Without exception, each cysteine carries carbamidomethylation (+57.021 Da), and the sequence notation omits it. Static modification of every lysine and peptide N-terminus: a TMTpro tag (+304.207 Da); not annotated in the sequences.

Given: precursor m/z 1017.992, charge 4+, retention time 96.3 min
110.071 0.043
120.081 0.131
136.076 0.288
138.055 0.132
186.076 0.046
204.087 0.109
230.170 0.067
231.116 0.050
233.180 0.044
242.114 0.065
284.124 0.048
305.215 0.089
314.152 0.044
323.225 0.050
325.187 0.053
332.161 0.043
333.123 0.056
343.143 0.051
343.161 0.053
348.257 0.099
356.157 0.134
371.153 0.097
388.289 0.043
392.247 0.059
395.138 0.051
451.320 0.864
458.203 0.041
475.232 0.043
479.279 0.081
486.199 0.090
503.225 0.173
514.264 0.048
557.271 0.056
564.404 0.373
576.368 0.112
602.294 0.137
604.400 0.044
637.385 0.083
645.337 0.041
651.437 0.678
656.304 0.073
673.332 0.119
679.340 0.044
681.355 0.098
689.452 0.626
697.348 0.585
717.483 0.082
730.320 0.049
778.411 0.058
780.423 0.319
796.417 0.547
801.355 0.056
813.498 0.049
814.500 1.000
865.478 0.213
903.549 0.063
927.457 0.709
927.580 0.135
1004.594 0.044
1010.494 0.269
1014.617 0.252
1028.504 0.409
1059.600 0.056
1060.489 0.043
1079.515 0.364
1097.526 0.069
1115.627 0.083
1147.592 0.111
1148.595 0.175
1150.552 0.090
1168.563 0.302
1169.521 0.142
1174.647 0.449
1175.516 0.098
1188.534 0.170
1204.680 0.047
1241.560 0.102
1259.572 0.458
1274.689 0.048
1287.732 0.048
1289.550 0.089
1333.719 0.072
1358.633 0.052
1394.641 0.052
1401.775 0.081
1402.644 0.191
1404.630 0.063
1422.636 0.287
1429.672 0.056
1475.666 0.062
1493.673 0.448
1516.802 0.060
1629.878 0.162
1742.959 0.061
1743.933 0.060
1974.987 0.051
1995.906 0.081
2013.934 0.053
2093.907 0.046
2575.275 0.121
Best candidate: SSW[Dioxidation]VMTCAYAPSGNFVACGGLDNICSIYSLK
Match confidence: 90%
Modifications: dioxidation on W3
Cleavages seen: 24 of 30
Stretches of unproven order: P11-F15, A17-C18
Peak annotations: y1 451.320; y2 564.404; y3 651.437; y4 814.500; y5 927.580; y6 1014.617; y7 1174.647; y8 1287.732; y9 1401.775; y10 1516.802; y11 1629.878; y13 1743.933; y15 1974.987; b1 392.247; b2 479.279; b3 697.348; b4 796.417; b5 927.457; b6 1028.504; b7 1188.534; b8 1259.572; b9 1422.636; b10 1493.673; b15 1995.906; b3-H2O 679.340; b4-H2O 778.411; b6-H2O 1010.494; b8-H2O 1241.560; b9-H2O 1404.630; b10-H2O 1475.666; a9 1394.641; internal-VM 231.116; internal-PSG 242.114; internal-VMT-H2O 314.152; internal-VMT 332.161; internal-TCA 333.123; internal-LDN 343.161; internal-PSGN 356.157; internal-CAY 395.138; internal-PSGNF 503.225; internal-PSGNFV 602.294; F immonium 120.081; Y immonium 136.076; intact tag 305.215

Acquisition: Organism: Rattus norvegicus. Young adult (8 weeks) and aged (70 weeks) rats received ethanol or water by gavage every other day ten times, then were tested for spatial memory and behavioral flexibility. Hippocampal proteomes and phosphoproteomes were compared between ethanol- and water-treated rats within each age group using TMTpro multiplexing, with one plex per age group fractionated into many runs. Protein cleavage by trypsin. Instrument of acquisition: Q Exactive HF.